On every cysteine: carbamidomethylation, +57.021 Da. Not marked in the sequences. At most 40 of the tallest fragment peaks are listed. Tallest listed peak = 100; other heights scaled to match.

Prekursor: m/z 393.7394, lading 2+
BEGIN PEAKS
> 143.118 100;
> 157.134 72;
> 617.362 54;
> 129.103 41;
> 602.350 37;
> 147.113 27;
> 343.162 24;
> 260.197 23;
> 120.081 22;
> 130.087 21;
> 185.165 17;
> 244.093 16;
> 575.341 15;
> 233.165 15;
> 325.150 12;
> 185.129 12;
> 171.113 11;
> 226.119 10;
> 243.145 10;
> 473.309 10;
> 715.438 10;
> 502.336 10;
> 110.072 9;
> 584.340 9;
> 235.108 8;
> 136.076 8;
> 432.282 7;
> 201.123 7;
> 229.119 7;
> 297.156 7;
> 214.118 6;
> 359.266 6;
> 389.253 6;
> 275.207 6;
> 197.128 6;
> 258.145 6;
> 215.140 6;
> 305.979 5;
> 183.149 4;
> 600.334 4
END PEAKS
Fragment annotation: {"129.103": "y1-H2O", "130.087": "y1-NH3", "147.113": "y1", "157.134": "a2", "185.129": "b2", "260.197": "y2", "325.150": "internal-ENV-H2O", "343.162": "internal-ENV", "359.266": "y3", "473.309": "y4", "584.340": "y5-H2O", "602.350": "y5", "715.438": "y6"}
Leading candidate: ALENVLK, probability 99%
Error: -0.6 ppm | Backbone bonds with an ion: 6 of 6 | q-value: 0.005

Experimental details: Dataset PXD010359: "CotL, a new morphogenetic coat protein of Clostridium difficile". This one is from Clostridioides difficile 630. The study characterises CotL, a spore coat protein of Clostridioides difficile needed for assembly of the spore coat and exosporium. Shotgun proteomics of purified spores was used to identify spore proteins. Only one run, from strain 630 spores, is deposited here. Experimental condition: strain: 630; material: spores; extract: total spore proteins, urea 8 M. Cleaved with trypsin. The measurements used Q Exactive HF as the mass spectrometer and HCD for fragmentation.